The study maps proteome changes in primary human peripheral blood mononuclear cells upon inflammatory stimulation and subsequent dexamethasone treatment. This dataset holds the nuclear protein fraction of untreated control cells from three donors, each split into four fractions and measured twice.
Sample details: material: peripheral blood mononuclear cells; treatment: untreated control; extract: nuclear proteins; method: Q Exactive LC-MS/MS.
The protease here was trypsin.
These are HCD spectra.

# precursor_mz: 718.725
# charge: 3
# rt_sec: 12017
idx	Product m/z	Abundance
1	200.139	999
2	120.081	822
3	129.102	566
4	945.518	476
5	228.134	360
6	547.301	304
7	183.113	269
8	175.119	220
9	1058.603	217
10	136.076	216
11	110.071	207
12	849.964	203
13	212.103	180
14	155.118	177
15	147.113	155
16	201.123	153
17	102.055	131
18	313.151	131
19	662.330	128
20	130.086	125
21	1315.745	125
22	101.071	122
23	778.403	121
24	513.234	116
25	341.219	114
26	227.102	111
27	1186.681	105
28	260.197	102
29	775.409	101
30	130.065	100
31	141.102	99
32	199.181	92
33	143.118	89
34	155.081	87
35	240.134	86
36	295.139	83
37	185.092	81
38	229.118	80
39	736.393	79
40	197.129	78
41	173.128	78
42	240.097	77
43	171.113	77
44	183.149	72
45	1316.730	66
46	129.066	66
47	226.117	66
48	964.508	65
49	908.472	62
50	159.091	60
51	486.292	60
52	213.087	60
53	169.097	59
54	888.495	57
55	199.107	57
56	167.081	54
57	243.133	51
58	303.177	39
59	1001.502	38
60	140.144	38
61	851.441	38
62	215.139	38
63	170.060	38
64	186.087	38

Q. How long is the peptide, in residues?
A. Residues: 19.

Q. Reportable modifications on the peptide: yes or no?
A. Nope.

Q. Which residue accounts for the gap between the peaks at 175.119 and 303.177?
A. Gap 128.058: glutamine (Q), residue mass 128.059.

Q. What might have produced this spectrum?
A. NLIDPNTAEKIGLLDLMQR 0.99

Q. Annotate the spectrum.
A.
- a2, 200.139
- y8, 945.518
- b2, 228.134
- y4, 547.301
- y1, 175.119
- y9, 1058.603
- y15²⁺, 849.964
- E immonium, 102.055
- internal-PNT, 313.151
- y5, 662.330
- y11, 1315.745
- Q immonium, 101.071
- b3, 341.219
- y6, 775.409
- internal-PNT-H2O, 295.139
- y7, 888.495
- y2, 303.177